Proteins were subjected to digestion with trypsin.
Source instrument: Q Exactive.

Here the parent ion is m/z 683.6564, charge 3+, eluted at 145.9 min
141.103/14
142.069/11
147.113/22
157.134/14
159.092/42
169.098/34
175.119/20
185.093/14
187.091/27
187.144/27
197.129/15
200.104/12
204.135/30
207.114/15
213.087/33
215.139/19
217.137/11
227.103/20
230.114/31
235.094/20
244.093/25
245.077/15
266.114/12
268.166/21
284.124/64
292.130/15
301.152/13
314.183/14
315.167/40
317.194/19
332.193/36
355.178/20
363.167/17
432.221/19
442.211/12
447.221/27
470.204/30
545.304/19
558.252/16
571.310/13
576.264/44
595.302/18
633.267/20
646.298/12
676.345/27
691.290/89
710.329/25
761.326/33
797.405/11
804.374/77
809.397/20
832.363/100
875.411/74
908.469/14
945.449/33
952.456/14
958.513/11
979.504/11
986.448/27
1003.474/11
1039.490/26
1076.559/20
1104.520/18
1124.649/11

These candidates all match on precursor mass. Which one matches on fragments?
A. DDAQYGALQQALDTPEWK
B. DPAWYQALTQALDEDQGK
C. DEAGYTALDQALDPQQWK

DPAWYQALTQALDEDQGK (B). How many b and y ions does each candidate match? 1 for A, 17 for B and 2 for C.

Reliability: firm
Marked peaks:
  147.113 y1
  204.135 y2
  332.193 y3
  447.221 y4
  576.264 y5
  691.290 y6
  804.374 y7
  875.411 y8
  1003.474 y9
  1104.520 y10
  213.087 b2
  284.124 b3
  470.204 b4
  633.267 b5
  761.326 b6
  832.363 b7
  945.449 b8
  314.183 y3-H2O
  315.167 y3-NH3
  558.252 y5-H2O
  986.448 y9-NH3
  266.114 b3-H2O
  185.093 a2
  442.211 a4
  141.103 int(PA-CO)
  169.098 int(PA)
  187.144 int(LT-CO)
  197.129 int(LT-H2O)
  200.104 int(QA)
  215.139 int(LT)
  230.114 int(TQ)
  244.093 int(DQ)
  245.077 int(DE)
  292.130 int(YQ)
  301.152 int(TQA)
  355.178 int(PAW)
  363.167 int(YQA)
  646.298 int(PAWYQ)
  159.092 imm. W